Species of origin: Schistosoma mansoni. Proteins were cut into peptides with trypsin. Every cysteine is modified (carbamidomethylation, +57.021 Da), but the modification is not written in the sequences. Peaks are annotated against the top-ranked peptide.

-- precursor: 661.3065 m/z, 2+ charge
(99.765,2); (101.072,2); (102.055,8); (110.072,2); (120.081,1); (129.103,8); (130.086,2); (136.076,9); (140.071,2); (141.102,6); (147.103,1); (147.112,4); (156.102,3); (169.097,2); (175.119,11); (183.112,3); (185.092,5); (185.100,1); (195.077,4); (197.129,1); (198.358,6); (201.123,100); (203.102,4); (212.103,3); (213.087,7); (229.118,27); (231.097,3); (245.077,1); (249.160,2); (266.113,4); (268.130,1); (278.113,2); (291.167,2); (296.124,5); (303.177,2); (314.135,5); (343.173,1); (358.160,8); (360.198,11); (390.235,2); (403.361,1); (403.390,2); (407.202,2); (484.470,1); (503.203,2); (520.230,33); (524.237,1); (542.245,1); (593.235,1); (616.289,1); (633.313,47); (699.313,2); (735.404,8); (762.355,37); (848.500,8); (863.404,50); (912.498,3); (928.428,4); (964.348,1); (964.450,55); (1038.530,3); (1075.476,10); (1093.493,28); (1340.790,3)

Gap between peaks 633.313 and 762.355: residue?
Spacing 129.042 -> glutamate (E), residue mass 129.043.

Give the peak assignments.
175.119,y1
303.177,y3
360.198,y4
520.230,y5
633.313,y6
762.355,y7
863.404,y8
964.450,y9
1093.493,y10
229.118,b2
358.160,b3
343.173,y4-17
503.203,y5-17
616.289,y6-17
1075.476,y10-18
542.245,b5-18
201.123,a2
185.092,TT-18 internal
203.102,TT internal
213.087,ET-18 internal
231.097,ET internal
102.055,imm. E

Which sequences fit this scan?
- DIETTELCGGAR (prob. 99%)

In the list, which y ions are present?
y1, y3, y4, y5, y6, y7, y8, y9 and y10.

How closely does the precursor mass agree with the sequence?
The theoretical value, m/z 661.3063, yields a relative error of +0.4 ppm.